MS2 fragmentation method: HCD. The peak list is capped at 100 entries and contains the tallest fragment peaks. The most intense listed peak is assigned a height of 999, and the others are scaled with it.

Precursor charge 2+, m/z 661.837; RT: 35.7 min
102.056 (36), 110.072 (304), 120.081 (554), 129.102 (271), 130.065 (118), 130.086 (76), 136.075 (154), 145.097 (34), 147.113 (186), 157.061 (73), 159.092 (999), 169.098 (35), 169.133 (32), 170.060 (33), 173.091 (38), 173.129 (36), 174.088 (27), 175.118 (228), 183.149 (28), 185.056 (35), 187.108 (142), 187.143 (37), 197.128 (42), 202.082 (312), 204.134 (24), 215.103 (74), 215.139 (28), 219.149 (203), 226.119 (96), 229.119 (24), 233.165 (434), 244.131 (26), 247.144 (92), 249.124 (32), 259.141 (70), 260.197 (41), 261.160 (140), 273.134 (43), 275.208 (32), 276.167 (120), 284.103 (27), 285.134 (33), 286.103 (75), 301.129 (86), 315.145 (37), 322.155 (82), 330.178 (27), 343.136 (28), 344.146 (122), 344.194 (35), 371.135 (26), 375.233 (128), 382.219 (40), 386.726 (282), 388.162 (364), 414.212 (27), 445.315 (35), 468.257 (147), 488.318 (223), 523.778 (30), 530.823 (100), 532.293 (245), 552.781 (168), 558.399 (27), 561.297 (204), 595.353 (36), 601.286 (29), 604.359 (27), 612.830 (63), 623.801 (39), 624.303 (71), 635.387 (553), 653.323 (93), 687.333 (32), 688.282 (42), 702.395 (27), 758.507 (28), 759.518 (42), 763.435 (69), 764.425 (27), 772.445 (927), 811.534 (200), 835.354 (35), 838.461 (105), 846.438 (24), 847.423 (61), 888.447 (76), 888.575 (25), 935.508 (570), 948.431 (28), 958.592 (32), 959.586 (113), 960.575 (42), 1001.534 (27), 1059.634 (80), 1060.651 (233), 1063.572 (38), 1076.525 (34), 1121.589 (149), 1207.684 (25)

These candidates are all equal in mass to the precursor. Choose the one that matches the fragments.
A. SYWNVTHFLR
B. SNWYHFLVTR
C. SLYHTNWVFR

Answer: B

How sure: 0.99
Explained peaks: y1 175.118; y2 276.167; y3 375.233; y4 488.318; y5 635.387; y6 772.445; y6++ 386.726; y7 935.508; y7++ 468.257; y8 1121.589; y8++ 561.297; b2 202.082; b3 388.162; b5 688.282; b6 835.354; b7 948.431; y2-NH3 259.141; y8-NH3++ 552.781; b2-NH3 185.056; b3-NH3 371.135; a2 174.088; precursor-NH3++ 653.323; internal-FL-CO 233.165; internal-FL 261.160; internal-NW-CO 273.134; internal-HF 285.134; internal-NW 301.129; Imm-H 110.072; Imm-F 120.081; Imm-Y 136.075; Imm-W 159.092